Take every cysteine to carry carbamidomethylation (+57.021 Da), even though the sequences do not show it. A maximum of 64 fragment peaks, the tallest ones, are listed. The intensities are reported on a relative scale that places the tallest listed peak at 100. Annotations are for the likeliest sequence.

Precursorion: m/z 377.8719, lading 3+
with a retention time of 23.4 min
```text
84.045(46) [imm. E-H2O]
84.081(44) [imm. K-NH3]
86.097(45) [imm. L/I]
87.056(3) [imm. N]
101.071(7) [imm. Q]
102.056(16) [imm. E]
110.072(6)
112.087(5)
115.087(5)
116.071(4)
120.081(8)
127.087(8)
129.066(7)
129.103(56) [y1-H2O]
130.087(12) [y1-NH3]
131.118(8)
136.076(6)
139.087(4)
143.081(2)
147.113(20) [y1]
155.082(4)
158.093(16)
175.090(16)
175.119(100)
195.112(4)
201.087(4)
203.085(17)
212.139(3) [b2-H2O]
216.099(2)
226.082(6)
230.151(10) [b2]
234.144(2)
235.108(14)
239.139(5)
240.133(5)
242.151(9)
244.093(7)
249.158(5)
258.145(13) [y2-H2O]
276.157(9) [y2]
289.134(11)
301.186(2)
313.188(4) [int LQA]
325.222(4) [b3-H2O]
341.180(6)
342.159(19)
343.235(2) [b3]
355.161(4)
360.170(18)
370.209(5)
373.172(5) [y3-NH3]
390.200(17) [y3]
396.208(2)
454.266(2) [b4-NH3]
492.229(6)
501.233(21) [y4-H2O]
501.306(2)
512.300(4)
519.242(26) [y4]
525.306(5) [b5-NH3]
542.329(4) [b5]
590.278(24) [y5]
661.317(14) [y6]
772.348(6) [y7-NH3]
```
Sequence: TKLQAAENEK
ID confidence: 0.99
Molecular formula: C47H82N14O18
Theoretical neutral mass: 1130.5932 Da
Precursor error: +0.6 ppm
Intensity explained: 54%
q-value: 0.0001
Taxon: Mus musculus
Residues whose order the peaks leave open: T1-K2

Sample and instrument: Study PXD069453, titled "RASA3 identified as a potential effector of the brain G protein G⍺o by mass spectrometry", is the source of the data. Origin (species): Mus musculus. Conditions of this sample: material: whole brain lysate immunoprecipitate; treatment: anti-Gαo IP, GDP; dose: 100 µM nucleotide; extract: gel plug in-gel tryptic digest. Peptides were produced with trypsin as the protease. Spectra were acquired on Q Exactive Plus.